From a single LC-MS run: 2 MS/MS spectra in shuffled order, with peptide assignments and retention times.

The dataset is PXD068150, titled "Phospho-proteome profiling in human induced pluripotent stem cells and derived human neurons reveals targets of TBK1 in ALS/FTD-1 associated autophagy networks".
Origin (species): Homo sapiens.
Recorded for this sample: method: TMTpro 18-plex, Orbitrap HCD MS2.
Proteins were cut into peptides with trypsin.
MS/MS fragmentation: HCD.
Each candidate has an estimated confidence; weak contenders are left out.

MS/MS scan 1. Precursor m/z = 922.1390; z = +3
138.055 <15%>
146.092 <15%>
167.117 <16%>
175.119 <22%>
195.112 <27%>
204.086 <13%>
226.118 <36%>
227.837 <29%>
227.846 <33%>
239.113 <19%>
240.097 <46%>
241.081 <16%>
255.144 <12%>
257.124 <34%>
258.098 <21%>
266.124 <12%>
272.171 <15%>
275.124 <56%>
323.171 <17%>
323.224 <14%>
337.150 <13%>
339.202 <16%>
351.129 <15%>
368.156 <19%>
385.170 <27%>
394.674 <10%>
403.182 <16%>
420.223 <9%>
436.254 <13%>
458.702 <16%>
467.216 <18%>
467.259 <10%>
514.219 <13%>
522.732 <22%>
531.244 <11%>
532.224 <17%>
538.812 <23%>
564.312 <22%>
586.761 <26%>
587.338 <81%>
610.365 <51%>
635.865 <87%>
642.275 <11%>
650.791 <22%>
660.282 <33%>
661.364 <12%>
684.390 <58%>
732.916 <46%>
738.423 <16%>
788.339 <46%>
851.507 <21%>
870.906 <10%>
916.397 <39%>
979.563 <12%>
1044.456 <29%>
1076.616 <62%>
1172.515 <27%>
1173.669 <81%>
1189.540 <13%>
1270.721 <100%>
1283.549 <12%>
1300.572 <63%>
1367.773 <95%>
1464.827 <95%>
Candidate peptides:
#1 HHQEQQQQQQPPPPPQLQPQLPR [secure, 99%]
Explained peaks:
1270.721,y11
1464.827,y13
1367.773,y12
635.865,y11^2
587.338,y10^2
1173.669,y10
1300.572,b10
1076.616,y9
684.390,y12^2
275.124,b2
610.365,y5
732.916,y13^2
788.339,b6
916.397,b7
226.118,QP internal
257.124,QQ internal
660.282,b5
1044.456,b8
195.112,PP internal
1172.515,b9
385.170,b3-18
586.761,b9^2
538.812,y9^2
564.312,PPQLQ internal
650.791,b10^2
522.732,b8^2
175.119,y1
851.507,y7
323.171,QPP internal
532.224,b4
167.117,PP-28 internal
458.702,b7^2
403.182,b3
738.423,y6
339.202,PQL internal
272.171,y2
514.219,b4-18
436.254,PPQL internal
255.144,y2-17
1283.549,b10-17
979.563,y8
266.124,HQ internal
661.364,PPPQLQ internal
642.275,b5-18
394.674,b6^2
467.259,PQLQ internal
420.223,QPPP internal
RT: 100.8 min

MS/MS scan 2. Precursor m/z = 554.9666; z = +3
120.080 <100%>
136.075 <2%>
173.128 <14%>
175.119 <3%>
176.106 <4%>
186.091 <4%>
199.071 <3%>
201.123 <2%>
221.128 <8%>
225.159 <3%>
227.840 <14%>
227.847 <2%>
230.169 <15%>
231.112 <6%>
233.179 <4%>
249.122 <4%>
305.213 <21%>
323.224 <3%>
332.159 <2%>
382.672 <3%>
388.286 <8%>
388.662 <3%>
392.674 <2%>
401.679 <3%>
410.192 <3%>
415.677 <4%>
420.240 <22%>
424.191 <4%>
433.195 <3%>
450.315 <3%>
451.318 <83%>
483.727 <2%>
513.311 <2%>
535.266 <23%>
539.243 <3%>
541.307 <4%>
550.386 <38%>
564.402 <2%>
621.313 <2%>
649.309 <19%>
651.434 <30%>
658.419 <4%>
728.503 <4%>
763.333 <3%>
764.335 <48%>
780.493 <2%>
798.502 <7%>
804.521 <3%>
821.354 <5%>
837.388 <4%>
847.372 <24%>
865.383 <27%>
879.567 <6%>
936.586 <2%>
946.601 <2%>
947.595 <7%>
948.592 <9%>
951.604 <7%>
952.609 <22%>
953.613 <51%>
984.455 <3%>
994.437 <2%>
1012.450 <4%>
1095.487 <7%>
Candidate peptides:
#1 (+304.21)-N(+0.98)DNDTFTVK(+304.21) [secure, 99%]
Explained peaks:
120.080,imm F
451.318,y1
764.335,b4
550.386,y2
651.434,y3
865.383,b5
847.372,b5-18
535.266,b2
420.240,b1
305.213,whole tag
649.309,b3
173.128,TV-28 internal
221.128,TF-28 internal
1095.487,b7-18
798.502,y4
231.112,TF-18 internal
249.122,TF internal
837.388,a5
1012.450,b6
984.455,a6
780.493,y4-18
201.123,TV internal
621.313,a3
994.437,b6-18
RT: 132.3 min